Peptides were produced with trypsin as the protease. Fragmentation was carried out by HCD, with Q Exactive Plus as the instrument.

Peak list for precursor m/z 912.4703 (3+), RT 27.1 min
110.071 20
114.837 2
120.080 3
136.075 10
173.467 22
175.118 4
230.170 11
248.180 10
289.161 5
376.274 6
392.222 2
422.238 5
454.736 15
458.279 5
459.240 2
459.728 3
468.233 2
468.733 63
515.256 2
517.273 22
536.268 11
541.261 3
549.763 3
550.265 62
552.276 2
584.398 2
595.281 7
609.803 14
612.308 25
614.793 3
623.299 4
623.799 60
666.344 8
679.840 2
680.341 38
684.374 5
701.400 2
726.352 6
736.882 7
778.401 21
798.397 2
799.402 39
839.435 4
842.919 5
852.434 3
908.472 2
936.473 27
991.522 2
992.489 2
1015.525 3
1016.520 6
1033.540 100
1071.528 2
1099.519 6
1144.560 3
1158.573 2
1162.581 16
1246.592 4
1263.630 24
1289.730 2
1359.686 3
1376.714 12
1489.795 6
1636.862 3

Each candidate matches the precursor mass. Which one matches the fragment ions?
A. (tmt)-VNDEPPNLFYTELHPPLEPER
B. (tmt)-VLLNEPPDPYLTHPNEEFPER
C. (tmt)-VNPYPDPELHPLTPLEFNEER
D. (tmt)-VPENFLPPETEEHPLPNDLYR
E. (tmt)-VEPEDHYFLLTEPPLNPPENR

E.

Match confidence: highly likely
Matched peaks: H immonium 110.071, F immonium 120.080, Y immonium 136.075, y1 175.118, cleaved tag 230.170, y2 289.161, internal-PPLN 422.238, b2 458.279, b6-H2O 2+ 459.728, b6 2+ 468.733, y4 515.256, y9 2+ 517.273, b7-H2O 2+ 541.261, b7 2+ 550.265, y5-NH3 595.281, y5 612.308, b8-H2O 2+ 614.793, b8 2+ 623.799, b9 2+ 680.341, b4 684.374, y6 726.352, b10 2+ 736.882, b11-H2O 2+ 778.401, b5 799.402, y7 839.435, b12-H2O 2+ 842.919, y9-H2O 1015.525, y9-NH3 1016.520, y9 1033.540, a7 1071.528, b7 1099.519, y10 1162.581, b8 1246.592, y11 1263.630, b9 1359.686, y12 1376.714, y13 1489.795, y14 1636.862